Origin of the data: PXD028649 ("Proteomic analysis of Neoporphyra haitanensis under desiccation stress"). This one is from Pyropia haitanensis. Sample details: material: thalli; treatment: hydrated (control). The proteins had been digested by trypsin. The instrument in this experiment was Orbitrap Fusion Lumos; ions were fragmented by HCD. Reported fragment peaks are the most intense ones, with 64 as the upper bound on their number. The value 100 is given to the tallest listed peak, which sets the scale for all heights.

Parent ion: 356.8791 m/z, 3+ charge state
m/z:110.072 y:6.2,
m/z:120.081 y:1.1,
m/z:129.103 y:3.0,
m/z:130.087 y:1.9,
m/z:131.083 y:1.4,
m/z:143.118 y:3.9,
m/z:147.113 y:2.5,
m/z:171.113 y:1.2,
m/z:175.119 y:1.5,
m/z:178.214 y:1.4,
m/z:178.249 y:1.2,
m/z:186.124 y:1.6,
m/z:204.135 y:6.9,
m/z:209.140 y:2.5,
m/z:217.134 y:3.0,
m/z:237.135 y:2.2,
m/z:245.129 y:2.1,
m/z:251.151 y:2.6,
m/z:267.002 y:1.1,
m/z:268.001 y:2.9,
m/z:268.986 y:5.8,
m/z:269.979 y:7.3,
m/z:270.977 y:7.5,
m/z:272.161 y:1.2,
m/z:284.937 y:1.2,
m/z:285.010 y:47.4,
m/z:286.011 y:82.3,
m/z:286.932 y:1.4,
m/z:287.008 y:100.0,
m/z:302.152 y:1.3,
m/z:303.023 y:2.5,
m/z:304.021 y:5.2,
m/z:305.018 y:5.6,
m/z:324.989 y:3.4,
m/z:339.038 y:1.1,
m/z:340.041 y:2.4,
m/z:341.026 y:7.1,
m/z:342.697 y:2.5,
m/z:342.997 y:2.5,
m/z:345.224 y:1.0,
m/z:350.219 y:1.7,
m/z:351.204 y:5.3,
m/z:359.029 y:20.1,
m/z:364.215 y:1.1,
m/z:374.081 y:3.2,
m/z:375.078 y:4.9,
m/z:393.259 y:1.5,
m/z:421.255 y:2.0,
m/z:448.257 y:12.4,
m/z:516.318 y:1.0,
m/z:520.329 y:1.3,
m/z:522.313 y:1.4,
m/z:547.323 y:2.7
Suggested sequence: TGIIHVPFGK
Est. probability: 90%
Formula: C51H81N13O12
Calculated monoisotopic mass: 1067.6128 Da
Precursor mass error: +2.5 ppm
Intensity explained: 12%
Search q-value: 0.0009
Annotation:
  110.072 Imm-H
  120.081 Imm-F
  129.103 y1-18
  130.087 y1-17
  131.083 a2
  147.113 y1
  186.124 y2-18
  204.135 y2
  272.161 b3
  342.697 y6^2
  351.204 y3
  448.257 y4
  547.323 y5